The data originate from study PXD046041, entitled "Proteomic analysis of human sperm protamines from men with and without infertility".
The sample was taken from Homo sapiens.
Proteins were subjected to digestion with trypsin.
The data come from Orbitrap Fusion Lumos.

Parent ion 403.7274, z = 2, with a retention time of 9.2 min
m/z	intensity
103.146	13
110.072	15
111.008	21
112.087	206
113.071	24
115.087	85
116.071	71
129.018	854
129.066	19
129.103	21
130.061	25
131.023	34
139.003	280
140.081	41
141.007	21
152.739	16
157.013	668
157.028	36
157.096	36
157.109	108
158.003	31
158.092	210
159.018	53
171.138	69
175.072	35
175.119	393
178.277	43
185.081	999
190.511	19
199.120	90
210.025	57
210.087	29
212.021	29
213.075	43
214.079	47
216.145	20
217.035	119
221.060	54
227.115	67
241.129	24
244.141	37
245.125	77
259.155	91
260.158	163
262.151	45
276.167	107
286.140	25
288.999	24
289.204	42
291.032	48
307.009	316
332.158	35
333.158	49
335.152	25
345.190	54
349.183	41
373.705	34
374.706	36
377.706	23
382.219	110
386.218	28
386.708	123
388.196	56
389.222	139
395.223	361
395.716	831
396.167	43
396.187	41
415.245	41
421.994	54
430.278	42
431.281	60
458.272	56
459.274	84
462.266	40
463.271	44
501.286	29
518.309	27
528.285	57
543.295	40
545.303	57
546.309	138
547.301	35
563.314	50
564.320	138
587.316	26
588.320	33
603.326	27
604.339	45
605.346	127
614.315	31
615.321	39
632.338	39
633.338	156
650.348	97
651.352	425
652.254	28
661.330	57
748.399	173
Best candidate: RSTISSR
Assignment confidence: 0.90
Alternatives: nothing close
Matched intensity: 17% | Precursor neutral mass: 805.440 Da
What each peak is: 175.119 [y1]; 158.092 [y1-NH3]; 112.087 [imm R-NH3]; 157.109 [y1-H2O]; 650.348 [y6]; 245.125 [y2-NH3]; 227.115 [b2-NH3]; 545.303 [b5]; 458.272 [b4]; 345.190 [b3]; 563.314 [y5]; 604.339 [a6]; 262.151 [y2]; 430.278 [a4]; 349.183 [y3]; 462.266 [y4]; 632.338 [b6]; 244.141 [b2]; 332.158 [y3-NH3]; 216.145 [a2]